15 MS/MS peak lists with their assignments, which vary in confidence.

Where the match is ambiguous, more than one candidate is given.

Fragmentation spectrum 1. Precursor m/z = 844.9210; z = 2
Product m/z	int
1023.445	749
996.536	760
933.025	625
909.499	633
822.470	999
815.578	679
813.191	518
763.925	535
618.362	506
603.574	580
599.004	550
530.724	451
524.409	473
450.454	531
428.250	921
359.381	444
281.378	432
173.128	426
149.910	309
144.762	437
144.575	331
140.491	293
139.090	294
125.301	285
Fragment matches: 428.250 (y4) | 822.470 (y8) | 909.499 (y9) | 996.536 (y10) | 173.128 (a2)
Candidate: SIGSSSSSSSPSPIPSPK (prob. 0.60)
Precursor neutral mass: 1687.827 Da

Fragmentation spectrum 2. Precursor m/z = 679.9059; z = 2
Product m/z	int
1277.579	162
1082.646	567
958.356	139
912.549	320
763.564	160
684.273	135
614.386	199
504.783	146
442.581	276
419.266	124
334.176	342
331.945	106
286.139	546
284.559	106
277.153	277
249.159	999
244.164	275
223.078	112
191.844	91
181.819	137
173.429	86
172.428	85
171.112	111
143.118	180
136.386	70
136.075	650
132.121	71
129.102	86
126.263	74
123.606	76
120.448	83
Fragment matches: 244.164 (y2) | 614.386 (y6) | 912.549 (y9) | 1082.646 (y11) | 277.153 (b2) | 334.176 (b3) | 129.102 (y1-H2O) | 249.159 (a2) | 143.118 (internal LG-CO) | 171.112 (internal LG) | 136.075 (imm Y)
Candidate: YLGLNALSIVAPK (prob. 0.90)
Intensity explained: 59%
Precursor neutral mass: 1357.797 Da

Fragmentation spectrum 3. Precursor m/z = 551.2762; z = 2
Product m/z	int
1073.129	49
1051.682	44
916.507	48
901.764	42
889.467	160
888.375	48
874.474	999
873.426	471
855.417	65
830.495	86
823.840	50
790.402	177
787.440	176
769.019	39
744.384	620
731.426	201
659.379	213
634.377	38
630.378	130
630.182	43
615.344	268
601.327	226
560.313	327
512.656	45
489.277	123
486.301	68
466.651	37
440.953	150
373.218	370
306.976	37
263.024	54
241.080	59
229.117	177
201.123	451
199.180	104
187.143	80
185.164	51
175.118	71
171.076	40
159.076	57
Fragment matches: 175.118 (y1) | 373.218 (y3) | 486.301 (y4) | 615.344 (y5) | 744.384 (y6) | 873.426 (y7) | 229.117 (b2) | 855.417 (y7-H2O) | 201.123 (a2)
Candidate: DLEEEIPTR (prob. 0.99)
Intensity explained: 39%
Precursor neutral mass: 1100.538 Da

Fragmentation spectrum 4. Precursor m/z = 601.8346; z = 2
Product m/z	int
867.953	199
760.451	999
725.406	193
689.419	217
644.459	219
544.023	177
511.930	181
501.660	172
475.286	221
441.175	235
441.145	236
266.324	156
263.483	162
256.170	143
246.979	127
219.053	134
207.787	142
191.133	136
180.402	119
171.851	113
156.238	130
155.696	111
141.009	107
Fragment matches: 475.286 (y4) | 689.419 (y6) | 760.451 (y7)
Candidate: EAEIATISLQK (prob. 0.90)
Intensity explained: 31%
Precursor neutral mass: 1201.655 Da

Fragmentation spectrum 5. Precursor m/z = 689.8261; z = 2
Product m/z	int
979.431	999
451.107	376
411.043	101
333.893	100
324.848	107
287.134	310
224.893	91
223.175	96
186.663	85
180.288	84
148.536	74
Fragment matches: 979.431 (y9) | 287.134 (b3)
Candidate: ANTISDTADISDR (prob. 0.60)
Precursor neutral mass: 1377.638 Da

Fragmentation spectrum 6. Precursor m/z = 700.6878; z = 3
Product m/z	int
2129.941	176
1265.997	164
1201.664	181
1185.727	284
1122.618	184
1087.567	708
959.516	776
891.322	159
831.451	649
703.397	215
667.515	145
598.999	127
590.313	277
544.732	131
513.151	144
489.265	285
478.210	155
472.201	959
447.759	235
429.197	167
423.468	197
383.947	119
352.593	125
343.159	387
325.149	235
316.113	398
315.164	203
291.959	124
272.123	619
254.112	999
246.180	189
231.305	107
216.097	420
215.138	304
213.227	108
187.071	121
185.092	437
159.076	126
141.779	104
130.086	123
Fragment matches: 246.180 (y2) | 489.265 (y4) | 590.313 (y5) | 703.397 (y6) | 831.451 (y7) | 959.516 (y8) | 1087.567 (y9) | 185.092 (b2) | 272.123 (b3) | 343.159 (b4) | 472.201 (b5) | 130.086 (y1-NH3) | 254.112 (b3-H2O) | 325.149 (b4-H2O) | 315.164 (a4) | 159.076 (internal AS) | 187.071 (internal DA) | 215.138 (internal LT) | 216.097 (internal TN) | 316.113 (internal DAE) | 429.197 (internal AEID)
Candidate: [Acetyl]-AASAEIDAEIQQQLTNEVK (prob. 0.99)
Intensity explained: 74%
Organism: Arabidopsis thaliana
Precursor neutral mass: 2099.042 Da

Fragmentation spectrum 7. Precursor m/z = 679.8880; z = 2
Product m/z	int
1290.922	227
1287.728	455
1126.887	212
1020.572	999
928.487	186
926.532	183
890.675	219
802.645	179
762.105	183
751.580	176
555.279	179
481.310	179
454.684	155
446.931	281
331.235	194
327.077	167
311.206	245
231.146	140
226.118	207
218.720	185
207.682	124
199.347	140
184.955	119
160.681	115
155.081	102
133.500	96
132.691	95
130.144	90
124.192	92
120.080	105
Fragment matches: 331.235 (y3) | 1020.572 (y9) | 1287.728 (y12) | 226.118 (b3)
Candidate: APGIGLLYNELAK (prob. 0.90)
Intensity explained: 31%
Precursor neutral mass: 1357.761 Da

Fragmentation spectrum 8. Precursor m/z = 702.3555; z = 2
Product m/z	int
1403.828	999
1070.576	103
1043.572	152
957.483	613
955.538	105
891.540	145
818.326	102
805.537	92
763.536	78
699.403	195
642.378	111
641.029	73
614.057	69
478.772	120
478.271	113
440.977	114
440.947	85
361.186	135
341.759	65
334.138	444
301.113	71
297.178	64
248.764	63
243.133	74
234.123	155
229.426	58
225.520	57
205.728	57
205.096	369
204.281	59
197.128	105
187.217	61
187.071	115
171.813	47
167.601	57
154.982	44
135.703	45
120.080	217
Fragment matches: 642.378 (y6) | 699.403 (y7) | 957.483 (y9) | 1070.576 (y10) | 205.096 (b2) | 334.138 (b3) | 120.080 (imm F)
Candidate: FGEIEEGPLGLDK (prob. 0.90)
Intensity explained: 36%
Precursor neutral mass: 1402.696 Da

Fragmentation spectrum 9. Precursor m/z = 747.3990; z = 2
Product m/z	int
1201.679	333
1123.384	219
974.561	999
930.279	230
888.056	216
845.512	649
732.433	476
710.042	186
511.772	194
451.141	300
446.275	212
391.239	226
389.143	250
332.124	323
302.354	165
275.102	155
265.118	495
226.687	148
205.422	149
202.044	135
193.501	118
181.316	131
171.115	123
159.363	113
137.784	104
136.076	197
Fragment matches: 391.239 (y3) | 732.433 (y6) | 845.512 (y7) | 974.561 (y8) | 1201.679 (y11) | 275.102 (b2-H2O) | 332.124 (b3-H2O) | 389.143 (b4-H2O) | 265.118 (a2) | 171.115 (internal GL) | 136.076 (imm Y)
Candidate: EYGGLEILLDMIK (prob. 0.90)
Intensity explained: 62%
Precursor neutral mass: 1492.783 Da

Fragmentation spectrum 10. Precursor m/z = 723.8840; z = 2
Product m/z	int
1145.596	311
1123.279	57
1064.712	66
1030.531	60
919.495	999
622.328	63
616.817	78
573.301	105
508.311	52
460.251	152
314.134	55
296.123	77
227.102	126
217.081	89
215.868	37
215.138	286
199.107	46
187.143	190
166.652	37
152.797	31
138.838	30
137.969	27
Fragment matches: 622.328 (y5) | 919.495 (y8) | 460.251 (y8^2) | 1145.596 (y10) | 573.301 (y10^2) | 616.817 (y11^2) | 215.138 (b2) | 1030.531 (y9-H2O) | 187.143 (a2) | 199.107 (internal PE-CO) | 227.102 (internal PE) | 296.123 (internal SPE-H2O) | 314.134 (internal SPE)
Candidate: TLSPEPVTIYGNR (prob. 0.90)
Intensity explained: 86%
Precursor neutral mass: 1445.753 Da

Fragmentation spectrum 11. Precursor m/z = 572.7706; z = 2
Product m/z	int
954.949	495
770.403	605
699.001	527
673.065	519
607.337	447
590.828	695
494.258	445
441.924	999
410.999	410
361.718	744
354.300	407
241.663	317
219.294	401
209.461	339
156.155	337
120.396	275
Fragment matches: 494.258 (y4) | 607.337 (y5) | 770.403 (y6)
Candidate: DMQYISPYK (prob. 0.90)
Intensity explained: 19%
Precursor neutral mass: 1143.527 Da

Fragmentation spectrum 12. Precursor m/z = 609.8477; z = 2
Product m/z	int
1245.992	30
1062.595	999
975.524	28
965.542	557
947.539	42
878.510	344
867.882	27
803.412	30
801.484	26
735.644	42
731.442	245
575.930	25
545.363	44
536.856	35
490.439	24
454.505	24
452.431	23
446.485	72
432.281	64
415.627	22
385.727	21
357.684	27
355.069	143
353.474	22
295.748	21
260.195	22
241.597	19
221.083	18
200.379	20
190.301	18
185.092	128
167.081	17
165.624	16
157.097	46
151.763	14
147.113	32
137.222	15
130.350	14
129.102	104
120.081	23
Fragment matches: 147.113 (y1) | 260.195 (y2) | 432.281 (y4) | 545.363 (y5) | 731.442 (y6) | 878.510 (y7) | 965.542 (y8) | 1062.595 (y9) | 157.097 (b2) | 947.539 (y8-H2O) | 129.102 (a2) | 167.081 (internal PS-H2O) | 185.092 (internal PS) | 120.081 (imm F)
Candidate: GVPSFWLTALK (prob. 0.99)
Intensity explained: 77%
Precursor neutral mass: 1217.681 Da

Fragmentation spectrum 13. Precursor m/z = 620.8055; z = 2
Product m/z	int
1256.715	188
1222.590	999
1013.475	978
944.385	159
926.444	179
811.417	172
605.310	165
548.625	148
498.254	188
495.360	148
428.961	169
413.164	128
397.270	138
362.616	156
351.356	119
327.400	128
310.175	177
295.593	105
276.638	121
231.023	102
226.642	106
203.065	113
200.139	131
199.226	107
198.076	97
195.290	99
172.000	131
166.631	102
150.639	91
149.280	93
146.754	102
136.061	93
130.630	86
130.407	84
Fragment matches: 310.175 (y2) | 498.254 (y4) | 811.417 (y7) | 926.444 (y8) | 1013.475 (y9) | 413.164 (b4-NH3) | 200.139 (a2)
Candidate: QVSDEALSTYK (prob. 0.99)
Intensity explained: 32%
Organism: Arabidopsis thaliana
Precursor neutral mass: 1239.596 Da

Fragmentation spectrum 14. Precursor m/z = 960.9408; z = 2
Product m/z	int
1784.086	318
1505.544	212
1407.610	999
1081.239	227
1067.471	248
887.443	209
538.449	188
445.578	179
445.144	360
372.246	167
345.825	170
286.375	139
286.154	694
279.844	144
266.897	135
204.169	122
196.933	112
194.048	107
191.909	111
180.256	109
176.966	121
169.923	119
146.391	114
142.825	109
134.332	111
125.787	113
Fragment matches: 1067.471 (y10) | 1407.610 (y13) | 286.154 (b2)
Candidate: VWLDPNESSDISMANSR (prob. 0.60)
Precursor neutral mass: 1919.867 Da

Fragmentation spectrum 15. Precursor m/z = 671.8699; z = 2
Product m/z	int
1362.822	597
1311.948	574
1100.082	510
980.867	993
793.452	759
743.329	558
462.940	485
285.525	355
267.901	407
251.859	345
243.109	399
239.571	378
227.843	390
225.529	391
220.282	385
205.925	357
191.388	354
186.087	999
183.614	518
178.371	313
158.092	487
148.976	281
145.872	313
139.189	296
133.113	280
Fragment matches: 186.087 (b2) | 243.109 (b3) | 743.329 (b9) | 158.092 (a2)
Candidate: NAGAGGVSEVLAAVK (prob. 0.60)
Precursor neutral mass: 1341.725 Da

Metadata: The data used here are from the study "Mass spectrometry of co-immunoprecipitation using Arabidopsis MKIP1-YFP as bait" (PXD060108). The material is from Arabidopsis thaliana. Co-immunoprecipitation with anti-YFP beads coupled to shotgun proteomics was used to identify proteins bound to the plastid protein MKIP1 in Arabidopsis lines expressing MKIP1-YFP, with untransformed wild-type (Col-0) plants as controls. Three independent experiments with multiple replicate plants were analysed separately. Digest: trypsin. Instrument used: Q Exactive. The peak lists were processed by MaxQuant, which moves fragments of known charge to their 1+ m/z.